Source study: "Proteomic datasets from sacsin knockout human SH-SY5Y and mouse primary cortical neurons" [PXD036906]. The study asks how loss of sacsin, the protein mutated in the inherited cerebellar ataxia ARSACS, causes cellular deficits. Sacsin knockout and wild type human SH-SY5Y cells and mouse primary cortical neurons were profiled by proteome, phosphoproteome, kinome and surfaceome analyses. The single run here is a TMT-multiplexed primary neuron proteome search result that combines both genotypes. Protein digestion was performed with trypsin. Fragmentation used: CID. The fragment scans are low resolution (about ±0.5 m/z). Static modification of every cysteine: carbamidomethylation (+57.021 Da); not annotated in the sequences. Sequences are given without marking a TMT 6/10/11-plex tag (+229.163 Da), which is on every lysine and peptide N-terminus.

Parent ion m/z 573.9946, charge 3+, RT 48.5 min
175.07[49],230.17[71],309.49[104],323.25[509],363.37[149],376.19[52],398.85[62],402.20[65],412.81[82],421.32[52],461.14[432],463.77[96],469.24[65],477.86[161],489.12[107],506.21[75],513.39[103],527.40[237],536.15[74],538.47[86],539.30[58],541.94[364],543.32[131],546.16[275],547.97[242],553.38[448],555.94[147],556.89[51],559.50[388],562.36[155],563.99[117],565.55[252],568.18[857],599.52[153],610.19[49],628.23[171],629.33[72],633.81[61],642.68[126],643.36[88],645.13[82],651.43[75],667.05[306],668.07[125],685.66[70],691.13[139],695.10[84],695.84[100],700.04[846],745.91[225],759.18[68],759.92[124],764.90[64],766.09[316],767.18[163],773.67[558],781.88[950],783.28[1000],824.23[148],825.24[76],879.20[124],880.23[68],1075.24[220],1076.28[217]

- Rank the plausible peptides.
  TASRPVIVGSSNFR
Posterior probability: 0.99

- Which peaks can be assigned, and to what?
  - parent-H2O^3, 568.18
- b12^2, 700.04
- b13^2, 773.67
- b4^2, 323.25
- a3, 461.14
- y7, 766.09
- y6, 667.05
- b8^2, 527.40
- y10, 1075.24
- b4-NH3, 628.23
- y7 iso1, 767.18
- b7^2, 477.86
- b10^2, 599.52
- b6-NH3, 824.23
- b9^2, 555.94
- b11^2, 642.68
- y6 iso1, 668.07
- y8, 879.20
- b3, 489.12
- y13^3, 463.77
- y10^2, 538.47
- y13^2, 695.10
- b4, 645.13
- b6-NH3 iso1, 825.24
- b4-NH3 iso1, 629.33
- y8 iso1, 880.23
- b2, 402.20
- b11-H2O^2, 633.81
- b6^2, 421.32
- y1, 175.07
- y5, 610.19

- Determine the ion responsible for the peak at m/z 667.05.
  The ion y6 accounts for m/z 667.05: the last 6 residues (GSSNFR), charge 1+.

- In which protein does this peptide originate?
  Phosphatidylinositol-3,5-bisphosphate 3-phosphatase MTMR6 (Mtmr6, Q8VE11), residues 168 to 181.

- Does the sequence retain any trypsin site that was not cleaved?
  There are none.

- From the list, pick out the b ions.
  b2, b3, b4, b6, b7, b8, b9, b10, b11, b12 and b13.